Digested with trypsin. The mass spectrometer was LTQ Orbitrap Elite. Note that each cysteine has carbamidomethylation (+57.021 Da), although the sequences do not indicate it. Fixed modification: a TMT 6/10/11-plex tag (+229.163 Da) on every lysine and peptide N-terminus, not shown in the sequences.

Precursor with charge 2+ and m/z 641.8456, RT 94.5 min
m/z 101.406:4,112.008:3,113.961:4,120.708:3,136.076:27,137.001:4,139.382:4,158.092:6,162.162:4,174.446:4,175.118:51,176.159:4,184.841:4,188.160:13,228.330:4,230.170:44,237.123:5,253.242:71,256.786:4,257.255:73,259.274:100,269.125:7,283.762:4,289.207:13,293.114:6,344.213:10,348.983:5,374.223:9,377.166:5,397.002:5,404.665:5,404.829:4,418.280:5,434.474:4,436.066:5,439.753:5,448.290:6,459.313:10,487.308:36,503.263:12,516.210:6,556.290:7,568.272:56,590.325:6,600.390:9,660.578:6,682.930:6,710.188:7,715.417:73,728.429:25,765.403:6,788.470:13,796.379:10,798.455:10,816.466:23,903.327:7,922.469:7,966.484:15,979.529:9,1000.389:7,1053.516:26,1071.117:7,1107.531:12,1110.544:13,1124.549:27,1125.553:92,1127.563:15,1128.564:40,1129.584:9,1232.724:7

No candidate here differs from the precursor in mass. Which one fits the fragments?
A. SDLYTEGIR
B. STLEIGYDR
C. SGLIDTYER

The answer is SGLIDTYER, option C. b and y ion matches: 2 for A, 2 for B and 10 for C.

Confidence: 99%
Matched peaks:
| m/z | ion |
|---|---|
| 715.42 | b5 |
| 568.27 | y4 |
| 175.12 | y1 |
| 230.17 | cleaved tag |
| 487.31 | b3 |
| 136.08 | Y immonium |
| 816.47 | b6 |
| 966.48 | y8 |
| 788.47 | a6 |
| 289.21 | a1 |
| 796.38 | y6 |
| 459.31 | a3 |
| 798.46 | b6-H2O |
| 600.39 | b4 |
| 979.53 | b7 |
| 374.22 | b2 |
| 158.09 | y1-NH3 |